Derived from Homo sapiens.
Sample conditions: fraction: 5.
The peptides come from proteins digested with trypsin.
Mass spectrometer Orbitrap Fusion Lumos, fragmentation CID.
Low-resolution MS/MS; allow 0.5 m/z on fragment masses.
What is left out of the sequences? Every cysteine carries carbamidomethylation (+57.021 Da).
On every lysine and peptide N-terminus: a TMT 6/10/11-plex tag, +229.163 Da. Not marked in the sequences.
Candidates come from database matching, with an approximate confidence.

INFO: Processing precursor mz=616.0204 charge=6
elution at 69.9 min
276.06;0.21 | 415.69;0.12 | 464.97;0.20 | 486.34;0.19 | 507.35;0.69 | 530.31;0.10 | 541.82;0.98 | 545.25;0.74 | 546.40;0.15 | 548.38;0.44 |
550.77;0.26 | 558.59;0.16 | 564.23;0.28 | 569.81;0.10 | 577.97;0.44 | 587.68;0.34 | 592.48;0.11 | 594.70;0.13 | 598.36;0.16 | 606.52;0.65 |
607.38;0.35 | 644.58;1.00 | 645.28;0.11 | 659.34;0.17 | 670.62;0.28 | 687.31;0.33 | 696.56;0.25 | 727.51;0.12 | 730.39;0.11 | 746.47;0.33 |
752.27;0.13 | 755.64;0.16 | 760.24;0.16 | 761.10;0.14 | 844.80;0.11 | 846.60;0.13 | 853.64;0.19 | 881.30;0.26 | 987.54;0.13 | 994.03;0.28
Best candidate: NKEPPAPAQQLQPQPVAVQGPEPARVEK
Reliability: 90%
Monoisotopic mass: 3690.0826 Da
Error: -1.0 ppm
Cleavages seen: 10 of 27
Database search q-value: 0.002
Protein match: Putative divalent cation/proton antiporter TMEM165 (TMEM165, Q9HC07)
Residues: 43-70
Organism: Homo sapiens
Neutral mass: 3690.079 Da
Residues whose order the peaks leave open: N1-E3, P4-A6, P7-Q9, Q10-L11, P13-Q14, P15-V16, A17-V18, P21-K28
Peak annotations:
mz,ion
415.69,b(3) 2+
548.38,b(6) 2+
577.97,y(8) 2+
606.52,y(9) 2+
644.58,y(16) 3+
670.62,y(10) 2+
687.31,y(17) 3+
696.56,b(9) 2+
755.64,y(12) 2+
853.64,y(14) 2+
881.30,b(12) 2+
994.03,b(14) 2+